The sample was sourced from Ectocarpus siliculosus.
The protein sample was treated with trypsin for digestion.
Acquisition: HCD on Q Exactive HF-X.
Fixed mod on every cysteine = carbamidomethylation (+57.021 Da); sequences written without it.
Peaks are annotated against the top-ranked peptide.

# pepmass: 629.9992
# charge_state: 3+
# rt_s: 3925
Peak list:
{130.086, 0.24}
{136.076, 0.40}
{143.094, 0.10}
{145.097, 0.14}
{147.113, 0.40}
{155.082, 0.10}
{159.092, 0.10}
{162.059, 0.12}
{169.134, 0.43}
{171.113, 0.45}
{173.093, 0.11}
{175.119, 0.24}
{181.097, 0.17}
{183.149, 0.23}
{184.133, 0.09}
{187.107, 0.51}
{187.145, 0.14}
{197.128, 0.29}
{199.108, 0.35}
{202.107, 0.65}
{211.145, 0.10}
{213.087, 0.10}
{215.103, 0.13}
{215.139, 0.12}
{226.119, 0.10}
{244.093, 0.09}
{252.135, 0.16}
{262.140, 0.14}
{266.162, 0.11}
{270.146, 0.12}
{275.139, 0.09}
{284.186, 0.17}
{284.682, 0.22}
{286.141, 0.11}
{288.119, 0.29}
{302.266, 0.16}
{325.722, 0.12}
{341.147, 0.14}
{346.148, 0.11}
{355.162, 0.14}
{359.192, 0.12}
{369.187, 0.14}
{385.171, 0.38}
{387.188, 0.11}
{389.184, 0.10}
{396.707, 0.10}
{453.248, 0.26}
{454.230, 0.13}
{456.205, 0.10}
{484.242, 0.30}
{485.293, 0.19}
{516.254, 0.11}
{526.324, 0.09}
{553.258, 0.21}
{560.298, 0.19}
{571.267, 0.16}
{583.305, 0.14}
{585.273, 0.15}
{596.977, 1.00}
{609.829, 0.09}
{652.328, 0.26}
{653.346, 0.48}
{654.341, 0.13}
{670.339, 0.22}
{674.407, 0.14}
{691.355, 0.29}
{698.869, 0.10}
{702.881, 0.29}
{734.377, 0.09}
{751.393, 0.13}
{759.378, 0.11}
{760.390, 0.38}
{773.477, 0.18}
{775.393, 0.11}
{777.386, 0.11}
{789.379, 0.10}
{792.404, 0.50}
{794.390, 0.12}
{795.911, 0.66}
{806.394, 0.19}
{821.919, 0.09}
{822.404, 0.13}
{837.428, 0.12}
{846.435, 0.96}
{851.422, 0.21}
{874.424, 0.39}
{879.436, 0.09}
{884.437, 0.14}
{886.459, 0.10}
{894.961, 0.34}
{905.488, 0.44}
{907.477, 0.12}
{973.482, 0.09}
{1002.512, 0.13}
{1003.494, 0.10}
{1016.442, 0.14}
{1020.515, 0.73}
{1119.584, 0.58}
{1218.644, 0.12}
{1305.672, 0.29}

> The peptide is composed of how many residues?
A total of 17 residues.

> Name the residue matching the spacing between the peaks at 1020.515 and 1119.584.
The peaks are 99.069 apart, matching valine (V) with residue mass 99.068.

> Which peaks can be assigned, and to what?
y1-NH3: 130.086
int. TA-CO: 145.097
y1: 147.113
int. TA-H2O: 155.082
a2: 169.134
int. PT-CO: 171.113
int. TA: 173.093
int. PT-H2O: 181.097
int. VS: 187.107
int. LT-CO: 187.145
b2: 197.128
int. PT: 199.108
int. DV: 215.103
int. LT: 215.139
int. PTA-H2O: 252.135
y2: 262.140
int. PTA: 270.146
int. ADV: 286.141
int. TAD: 288.119
int. PTAD: 385.171
int. TADV: 387.188
y6++: 396.707
y7++: 453.248
b5: 484.242
y9++: 560.298
b6: 583.305
y16+++: 596.977
y10++: 609.829
b7-H2O: 652.328
y11++: 653.346
b7: 670.339
y5: 691.355
y12++: 702.881
b8-H2O: 751.393
y13++: 760.390
y6: 792.404
y14++: 795.911
y15-H2O++: 837.428
y15++: 846.435
y16++: 894.961
y7: 905.488
y8-H2O: 1002.512
y8-NH3: 1003.494
y8: 1020.515
y9: 1119.584
y10: 1218.644
y11: 1305.672

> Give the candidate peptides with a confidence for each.
VPTADVSVVDLTCRLDK 99%